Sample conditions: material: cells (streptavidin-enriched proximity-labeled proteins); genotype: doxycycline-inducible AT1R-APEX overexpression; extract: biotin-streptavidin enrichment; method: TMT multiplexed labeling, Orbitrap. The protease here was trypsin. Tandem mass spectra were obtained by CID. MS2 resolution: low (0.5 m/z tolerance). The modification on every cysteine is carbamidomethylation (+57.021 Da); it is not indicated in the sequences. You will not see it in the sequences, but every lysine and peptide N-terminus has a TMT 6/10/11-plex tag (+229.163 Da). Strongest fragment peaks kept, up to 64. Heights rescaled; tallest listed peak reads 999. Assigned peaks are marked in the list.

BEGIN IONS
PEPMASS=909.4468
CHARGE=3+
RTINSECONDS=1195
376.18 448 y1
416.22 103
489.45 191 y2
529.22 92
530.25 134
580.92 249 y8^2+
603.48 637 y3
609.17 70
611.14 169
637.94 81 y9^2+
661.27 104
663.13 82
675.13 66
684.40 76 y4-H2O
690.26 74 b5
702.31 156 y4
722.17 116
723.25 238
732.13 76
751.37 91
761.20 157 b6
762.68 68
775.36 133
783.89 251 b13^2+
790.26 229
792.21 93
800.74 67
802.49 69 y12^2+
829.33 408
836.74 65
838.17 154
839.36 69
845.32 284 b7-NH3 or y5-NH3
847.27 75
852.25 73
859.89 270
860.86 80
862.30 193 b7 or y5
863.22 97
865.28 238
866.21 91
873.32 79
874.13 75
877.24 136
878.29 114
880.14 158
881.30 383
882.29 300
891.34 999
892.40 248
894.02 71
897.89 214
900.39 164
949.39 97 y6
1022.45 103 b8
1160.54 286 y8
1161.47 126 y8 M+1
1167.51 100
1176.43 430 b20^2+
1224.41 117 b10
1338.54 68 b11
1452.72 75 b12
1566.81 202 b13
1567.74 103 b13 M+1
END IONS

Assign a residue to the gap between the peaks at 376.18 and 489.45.
A residue mass of 113.08, that of leucine or isoleucine (L/I), matches the observed gap of 113.27.

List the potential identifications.
TGNSTATCTTNNNPNSCVNIK (0.99)

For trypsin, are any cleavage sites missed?
It has none.

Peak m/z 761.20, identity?
m/z 761.20 = b6; the first 6 residues (TGNSTA), charge 1+.

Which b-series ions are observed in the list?
b5, b6, b8, b10, b11, b12, b13 and b20.

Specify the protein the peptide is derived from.
Potassium voltage-gated channel subfamily A member 3 (KCNA3, P22001), residues 549 to 569.